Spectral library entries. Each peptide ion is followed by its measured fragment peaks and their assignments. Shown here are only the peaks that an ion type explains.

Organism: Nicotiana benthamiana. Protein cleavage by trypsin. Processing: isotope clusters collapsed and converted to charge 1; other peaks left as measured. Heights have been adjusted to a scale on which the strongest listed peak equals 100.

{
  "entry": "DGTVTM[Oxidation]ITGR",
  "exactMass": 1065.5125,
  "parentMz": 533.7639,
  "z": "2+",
  "peaks": [[145.0607,4,"a2"],[173.0557,7,"b2"],[173.1285,13,"internal-TV-28"],[175.1190,8,"y1"],[183.1129,3,"internal-TV-18"],[197.1284,3,"internal-IT-18"],[201.1234,7,"internal-TV"],[215.1390,5,"internal-IT"],[232.1403,15,"y2"],[246.1084,10,"a3"],[249.0902,4,"internal-TM[Oxidation]"],[256.0928,39,"b3-18"],[274.1029,36,"b3"],[316.1618,3,"y3-17"],[333.1881,22,"y3"],[355.1609,14,"b4-18"],[446.2722,26,"y4"],[456.2090,3,"b5-18"],[529.3093,14,"y5-64"],[575.3030,3,"y5-18"],[593.3077,24,"y5"],[630.3570,71,"y6-64"],[694.3553,100,"y6"],[729.4254,22,"y7-64"],[775.4127,3,"y7-18"],[793.4235,25,"y7"],[876.4608,13,"y8-18"]]
}
Estimated confidence: almost certain

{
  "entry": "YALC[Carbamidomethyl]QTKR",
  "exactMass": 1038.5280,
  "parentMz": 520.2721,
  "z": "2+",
  "peaks": [[101.0714,4,"imm. Q"],[112.0873,2,"imm. R-17"],[133.0431,6,"imm. C(cam)"],[136.0758,69,"imm. Y"],[157.1085,1,"y1-18"],[157.1336,7,"internal-AL-28"],[158.0926,2,"y1-17"],[175.1190,24,"y1"],[185.1287,2,"internal-AL"],[207.1129,58,"a2"],[230.1498,1,"internal-TK"],[235.1077,63,"b2"],[246.1271,2,"internal-LC[Carbamidomethyl]-28"],[274.1219,5,"internal-LC[Carbamidomethyl]"],[289.0966,2,"internal-C[Carbamidomethyl]Q"],[303.2134,3,"y2"],[346.6790,6,"y5^2"],[348.1917,5,"b3"],[404.2614,10,"y3"],[511.2661,2,"parent-18^2"],[511.7573,1,"parent-17^2"],[515.2941,2,"y4-17"],[532.3203,28,"y4"],[675.3235,3,"y5-17"],[692.3510,72,"y5"],[788.4092,4,"y6-17"],[805.4351,100,"y6"],[876.4722,41,"y7"],[1039.5355,45,"parent"]]
}
Estimated confidence: almost certain

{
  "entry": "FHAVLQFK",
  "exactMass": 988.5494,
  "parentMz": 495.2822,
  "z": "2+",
  "peaks": [[101.0714,8,"imm. Q"],[110.0716,32,"imm. H"],[120.0810,43,"imm. F"],[129.1024,34,"y1-18"],[130.0864,15,"y1-17"],[143.1180,7,"internal-AV-28"],[147.1128,28,"y1"],[171.1129,6,"internal-AV"],[181.1083,4,"internal-HA-28"],[185.1649,6,"internal-VL-28"],[209.1034,12,"internal-HA"],[213.1597,3,"internal-VL"],[242.1498,11,"internal-LQ"],[257.1396,33,"a2"],[276.1706,4,"y2-18"],[284.1968,6,"internal-AVL"],[285.1343,100,"b2"],[294.1811,25,"y2"],[308.1716,2,"internal-HAV"],[341.2186,3,"internal-VLQ"],[356.1715,25,"b3"],[404.2282,6,"y3-18"],[405.2129,11,"y3-17"],[412.2555,6,"internal-AVLQ"],[422.2391,4,"y3"],[455.2397,9,"b4"],[535.3240,20,"y4"],[568.3248,8,"b5"],[634.3927,19,"y5"],[696.3834,10,"b6"],[705.4297,94,"y6"],[842.4879,28,"y7"],[989.5565,5,"parent"]]
}
Estimated confidence: almost certain

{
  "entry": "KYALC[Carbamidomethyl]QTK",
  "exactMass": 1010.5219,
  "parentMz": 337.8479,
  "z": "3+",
  "peaks": [[101.0714,10,"imm. Q"],[101.1079,12,"a1"],[129.1025,74,"y1-18"],[130.0865,27,"y1-17"],[133.0432,94,"imm. C(cam)"],[136.0758,17,"imm. Y"],[147.1129,42,"y1"],[157.1335,7,"internal-AL-28"],[185.1285,3,"internal-AL"],[212.1031,15,"internal-QT-18"],[230.1136,6,"internal-QT"],[230.1499,11,"y2-18"],[235.1078,6,"internal-YA"],[248.1606,37,"y2"],[274.1549,13,"b2-18"],[275.1390,7,"b2-17"],[289.0966,16,"internal-C[Carbamidomethyl]Q"],[292.1656,12,"b2"],[335.2078,16,"a3"],[345.1922,25,"b3-18"],[346.1777,27,"b3-17"],[358.2086,38,"y3-18"],[359.1925,71,"y3-17"],[363.2028,100,"b3"],[376.2190,18,"y3"],[390.1445,9,"internal-C[Carbamidomethyl]QT"],[448.2922,15,"a4"],[458.2763,5,"b4-18"],[459.2604,3,"b4-17"],[476.2872,51,"b4"],[518.2399,9,"y4-18"],[519.2234,19,"y4-17"],[536.2500,65,"y4"],[649.3338,3,"y5"]]
}
Estimated confidence: almost certain